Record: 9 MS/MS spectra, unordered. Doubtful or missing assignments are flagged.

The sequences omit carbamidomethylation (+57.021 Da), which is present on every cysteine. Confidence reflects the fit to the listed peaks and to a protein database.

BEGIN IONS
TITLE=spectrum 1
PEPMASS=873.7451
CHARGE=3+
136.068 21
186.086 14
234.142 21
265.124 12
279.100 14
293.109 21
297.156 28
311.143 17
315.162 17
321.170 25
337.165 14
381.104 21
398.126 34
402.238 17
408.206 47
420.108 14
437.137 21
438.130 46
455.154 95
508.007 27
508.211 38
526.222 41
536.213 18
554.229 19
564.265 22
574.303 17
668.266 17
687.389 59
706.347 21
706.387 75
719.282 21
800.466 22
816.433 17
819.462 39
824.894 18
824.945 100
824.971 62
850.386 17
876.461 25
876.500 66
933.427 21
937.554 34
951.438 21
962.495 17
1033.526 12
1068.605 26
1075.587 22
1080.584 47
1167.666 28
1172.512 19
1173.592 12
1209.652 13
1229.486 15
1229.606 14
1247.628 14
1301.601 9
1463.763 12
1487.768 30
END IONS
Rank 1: (pyro)-QNGDGVGGSITYDYEGFGIGAAVSSSK (good)
Monoisotopic mass: 2618.1773 Da | Bond coverage: 9 of 26 | Stretches of unproven order: Q1-D4, S9-E15, G16-G18, G20-V23, S26-K27
Annotation:
y2: 234.142
b4-17: 381.104
b4: 398.126
y4: 408.206
b5-18: 437.137
b5-17: 438.130
b5: 455.154
b6-18: 536.213
b6: 554.229
b8: 668.266
y8: 706.387
y9: 819.462
y12: 1080.584
b13-18: 1229.486

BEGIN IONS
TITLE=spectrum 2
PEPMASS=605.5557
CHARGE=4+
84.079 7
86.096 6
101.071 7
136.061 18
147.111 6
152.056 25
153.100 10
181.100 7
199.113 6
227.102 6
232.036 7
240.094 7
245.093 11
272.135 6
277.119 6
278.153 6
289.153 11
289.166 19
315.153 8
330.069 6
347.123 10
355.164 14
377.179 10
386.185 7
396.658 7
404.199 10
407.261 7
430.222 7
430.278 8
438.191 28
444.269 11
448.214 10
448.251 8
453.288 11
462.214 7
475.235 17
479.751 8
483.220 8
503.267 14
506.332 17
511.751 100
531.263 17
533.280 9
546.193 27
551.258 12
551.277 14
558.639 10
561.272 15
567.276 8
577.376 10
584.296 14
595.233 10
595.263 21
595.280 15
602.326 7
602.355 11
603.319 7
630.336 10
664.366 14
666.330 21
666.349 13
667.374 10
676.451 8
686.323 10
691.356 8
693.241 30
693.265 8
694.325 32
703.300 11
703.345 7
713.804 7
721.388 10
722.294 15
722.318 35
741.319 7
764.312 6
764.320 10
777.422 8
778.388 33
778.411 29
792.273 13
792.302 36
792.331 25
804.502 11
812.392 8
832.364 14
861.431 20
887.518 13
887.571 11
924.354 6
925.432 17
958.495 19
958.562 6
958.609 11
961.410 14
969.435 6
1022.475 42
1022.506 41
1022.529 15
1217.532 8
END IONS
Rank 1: VPLPVVAQTAPEQQEENNADNR (good)
Monoisotopic mass: 2418.1775 Da | Bond coverage: 12 of 21 | Stretches of unproven order: V1-P4, V6-A7, T9-A10, P11-E12, N21-R22
Annotation:
immonium L/I: 86.096
immonium Q: 101.071
y2-17: 272.135
y2: 289.166
y3-18: 386.185
y3: 404.199
b4: 407.261
y4: 475.235
b5: 506.332
b7: 676.451
y6: 703.300
y12-17^2: 713.804
y12^2: 722.318
b8: 804.502
y7: 832.364
b10-18: 958.562
y8: 961.410
y10: 1217.532

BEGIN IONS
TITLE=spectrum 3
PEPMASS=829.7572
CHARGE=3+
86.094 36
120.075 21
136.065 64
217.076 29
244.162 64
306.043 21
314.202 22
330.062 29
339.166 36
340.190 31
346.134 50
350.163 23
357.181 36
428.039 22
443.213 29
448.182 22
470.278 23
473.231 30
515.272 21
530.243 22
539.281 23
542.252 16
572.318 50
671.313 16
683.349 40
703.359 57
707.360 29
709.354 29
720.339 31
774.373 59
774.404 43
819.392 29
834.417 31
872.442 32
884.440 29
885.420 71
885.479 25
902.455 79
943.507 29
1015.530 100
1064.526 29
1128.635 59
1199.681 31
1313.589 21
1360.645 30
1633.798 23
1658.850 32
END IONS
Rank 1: ELNLADSSLSEEALIQAMVDNPK (good)
Monoisotopic mass: 2486.2210 Da | Bond coverage: 6 of 22 | Stretches of unproven order: E1-N3, L4-L14, A17-V19, D20-N21, P22-K23
Annotation:
immonium L/I: 86.094
y2: 244.162
b3-18: 339.166
b3: 357.181
y8-17^2: 443.213
y4: 473.231
y7: 774.373
y8-18: 884.440
y8-17: 885.420
y8: 902.455
y9: 1015.530

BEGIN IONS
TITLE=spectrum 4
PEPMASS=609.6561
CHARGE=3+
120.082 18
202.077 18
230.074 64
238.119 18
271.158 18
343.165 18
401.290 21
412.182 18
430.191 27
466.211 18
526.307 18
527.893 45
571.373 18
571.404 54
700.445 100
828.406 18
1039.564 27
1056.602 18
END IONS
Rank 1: DNISLDLGNNAEAVILR (good)
Monoisotopic mass: 1825.9534 Da | Bond coverage: 6 of 16 | Stretches of unproven order: D1-N2, L5-G8, N9-A11, E12-V14, I15-R17
Annotation:
b2: 230.074
b3: 343.165
y3: 401.290
b4-18: 412.182
b4: 430.191
y6: 700.445
b8: 828.406
y10-17: 1039.564

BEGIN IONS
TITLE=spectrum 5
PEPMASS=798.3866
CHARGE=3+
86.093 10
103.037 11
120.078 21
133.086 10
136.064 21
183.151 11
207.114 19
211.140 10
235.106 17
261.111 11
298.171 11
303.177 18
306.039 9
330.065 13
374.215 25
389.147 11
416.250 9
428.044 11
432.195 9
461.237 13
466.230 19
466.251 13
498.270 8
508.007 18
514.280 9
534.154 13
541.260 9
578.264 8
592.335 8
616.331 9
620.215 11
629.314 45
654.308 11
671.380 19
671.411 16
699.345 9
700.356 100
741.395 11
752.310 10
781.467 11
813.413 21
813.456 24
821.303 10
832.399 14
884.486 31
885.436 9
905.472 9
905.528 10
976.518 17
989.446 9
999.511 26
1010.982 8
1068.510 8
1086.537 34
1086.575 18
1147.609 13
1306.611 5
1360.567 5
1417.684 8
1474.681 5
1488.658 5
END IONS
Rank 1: PLSPYLSFAGNCSDAIAYYQR (good)
Monoisotopic mass: 2392.1158 Da | Bond coverage: 9 of 20 | Stretches of unproven order: P1-L2, P4-L6, S7-F8, G10-C12, S13-A15, I16-A17, Q20-R21
Annotation:
immonium F: 120.078
a2: 183.151
b2: 211.140
b3: 298.171
y2: 303.177
int LSPY: 461.237
y4: 629.314
b6: 671.380
y6: 813.413
b8: 905.472
b9: 976.518
y9-18: 1068.510
y9: 1086.537
y13: 1488.658

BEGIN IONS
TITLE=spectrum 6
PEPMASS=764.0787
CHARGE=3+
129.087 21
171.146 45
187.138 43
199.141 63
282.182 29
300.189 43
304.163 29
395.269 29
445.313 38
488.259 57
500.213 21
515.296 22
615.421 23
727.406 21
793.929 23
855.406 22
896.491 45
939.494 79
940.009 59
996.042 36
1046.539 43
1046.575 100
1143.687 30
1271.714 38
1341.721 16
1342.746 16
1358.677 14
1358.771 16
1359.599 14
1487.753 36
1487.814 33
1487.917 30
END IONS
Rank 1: VVTLSGFVESQAQAEEAVKVAK (good)
Monoisotopic mass: 2289.2216 Da | Bond coverage: 8 of 21 | Stretches of unproven order: S5-F7, E9-S10, Q11-E16, A17-V18, K19-K22
Annotation:
b2: 199.141
b3-18: 282.182
b3: 300.189
b4-18: 395.269
y4: 445.313
y6: 615.421
y15^2: 793.929
y18^2: 939.494
y19^2: 996.042
y20^2: 1046.539
y12: 1271.714
y13-17: 1341.721
y14: 1487.753

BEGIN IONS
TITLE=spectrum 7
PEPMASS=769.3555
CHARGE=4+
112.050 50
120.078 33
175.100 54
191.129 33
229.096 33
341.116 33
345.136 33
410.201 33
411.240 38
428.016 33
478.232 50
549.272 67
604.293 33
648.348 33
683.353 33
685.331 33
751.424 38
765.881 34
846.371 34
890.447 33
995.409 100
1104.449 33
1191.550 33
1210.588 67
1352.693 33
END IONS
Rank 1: MGTMDPTFNPVITDDSAAFSEQAVAAMEK (tentative)
Annotation:
immonium F: 120.078
y4: 478.232
y5: 549.272
y6: 648.348
b9: 995.409
b11: 1191.550
y11: 1210.588

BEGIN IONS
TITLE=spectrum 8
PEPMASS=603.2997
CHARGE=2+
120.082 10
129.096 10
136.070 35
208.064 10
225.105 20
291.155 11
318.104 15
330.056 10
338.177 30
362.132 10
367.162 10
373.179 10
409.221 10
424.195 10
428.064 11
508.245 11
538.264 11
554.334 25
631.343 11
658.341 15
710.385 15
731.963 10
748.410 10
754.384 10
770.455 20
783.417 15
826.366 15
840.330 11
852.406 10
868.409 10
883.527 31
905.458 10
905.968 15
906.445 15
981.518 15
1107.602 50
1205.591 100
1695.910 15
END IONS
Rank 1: SHLAELVAS(ph)AK (good)
Monoisotopic mass: 1204.5853 Da | Bond coverage: 4 of 10 | Stretches of unproven order: S1-H2, L6-K11
Annotation:
b3: 338.177
b4: 409.221
b5: 538.264
y8-98: 770.455
y8: 868.409
y9-98: 883.527
y9: 981.518
precursor: 1205.591

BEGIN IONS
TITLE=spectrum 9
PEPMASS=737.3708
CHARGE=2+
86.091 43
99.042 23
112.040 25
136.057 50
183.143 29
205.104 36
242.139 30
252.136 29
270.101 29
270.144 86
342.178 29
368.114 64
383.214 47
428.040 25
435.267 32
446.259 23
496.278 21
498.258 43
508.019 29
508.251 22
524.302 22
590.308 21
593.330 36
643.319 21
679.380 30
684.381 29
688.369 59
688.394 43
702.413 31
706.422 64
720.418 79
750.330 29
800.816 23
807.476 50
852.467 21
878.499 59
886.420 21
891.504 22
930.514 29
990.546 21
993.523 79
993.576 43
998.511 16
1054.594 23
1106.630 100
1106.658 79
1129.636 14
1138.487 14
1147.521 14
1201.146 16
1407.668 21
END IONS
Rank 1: SS(ph)ILDATIFLADK (tentative); else S(ph)SILDATIFLADK (tentative)
Too few site-determining ions to place the modification firmly.
Annotation, taking the likeliest candidate:
b3-98: 270.144
y4: 446.259
b5-98: 498.258
y5: 593.330
precursor-98^2: 688.369
y6-18: 688.394
y6: 706.422
y7: 807.476
y8: 878.499
y9: 993.523
y10: 1106.630

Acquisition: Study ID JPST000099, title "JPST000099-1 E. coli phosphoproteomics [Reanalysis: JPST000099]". Derived from Escherichia coli. Enzyme: trypsin. Instrument used: TripleTOF 5600.